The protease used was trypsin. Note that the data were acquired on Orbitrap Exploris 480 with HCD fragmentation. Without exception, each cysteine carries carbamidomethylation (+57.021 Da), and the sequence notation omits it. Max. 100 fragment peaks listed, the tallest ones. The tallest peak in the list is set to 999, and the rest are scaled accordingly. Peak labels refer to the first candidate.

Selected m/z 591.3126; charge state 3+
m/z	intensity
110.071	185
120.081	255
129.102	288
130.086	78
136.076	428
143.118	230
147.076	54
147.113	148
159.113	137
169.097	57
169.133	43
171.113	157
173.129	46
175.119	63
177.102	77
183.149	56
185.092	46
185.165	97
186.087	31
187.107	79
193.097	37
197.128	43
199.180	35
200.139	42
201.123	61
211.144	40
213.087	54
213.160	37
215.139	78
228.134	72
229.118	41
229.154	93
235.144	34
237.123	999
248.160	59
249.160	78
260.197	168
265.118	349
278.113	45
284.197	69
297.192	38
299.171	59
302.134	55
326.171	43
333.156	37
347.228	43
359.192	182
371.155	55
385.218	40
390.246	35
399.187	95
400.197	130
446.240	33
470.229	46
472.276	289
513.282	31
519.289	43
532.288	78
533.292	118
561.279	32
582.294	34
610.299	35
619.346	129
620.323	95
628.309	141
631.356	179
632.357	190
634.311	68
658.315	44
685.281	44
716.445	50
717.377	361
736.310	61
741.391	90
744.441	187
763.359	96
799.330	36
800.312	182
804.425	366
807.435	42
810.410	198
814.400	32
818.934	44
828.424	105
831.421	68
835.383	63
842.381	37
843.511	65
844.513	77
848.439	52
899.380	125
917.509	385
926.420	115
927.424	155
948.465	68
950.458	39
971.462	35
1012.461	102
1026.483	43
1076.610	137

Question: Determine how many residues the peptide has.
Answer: It has 16 residues.

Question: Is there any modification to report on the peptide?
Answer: Nope.

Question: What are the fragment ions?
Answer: 147.113 (y(1)+ +K); 248.160 (y(2)+ +T); 347.228 (y(3)+ +V); 533.292 (y(5)+ +GE); 620.323 (y(6)+ +S); 717.377 (y(7)+ +P); 359.192 (y(7)++); 831.421 (y(8)+ +N); 400.197 (b(3)+ +VHY); 513.282 (b(4)+ +L); 628.309 (b(5)+ +D); 741.391 (b(6)+ +L); 828.424 (b(7)+ +S); 129.102 (y(1)-H2O+); 130.086 (y(1)-NH3+); 814.400 (y(8)-NH3+); 610.299 (b(5)-H2O+); 810.410 (b(7)-H2O+); 371.155 (int PSGE); 110.071 (imm(H)); 136.076 (imm(Y))

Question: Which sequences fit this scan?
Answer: VHYLDLSLNPSGEVTK - 99%

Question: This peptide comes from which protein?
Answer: CD166 antigen (ALCAM, Q9BH13), residues 329 to 344.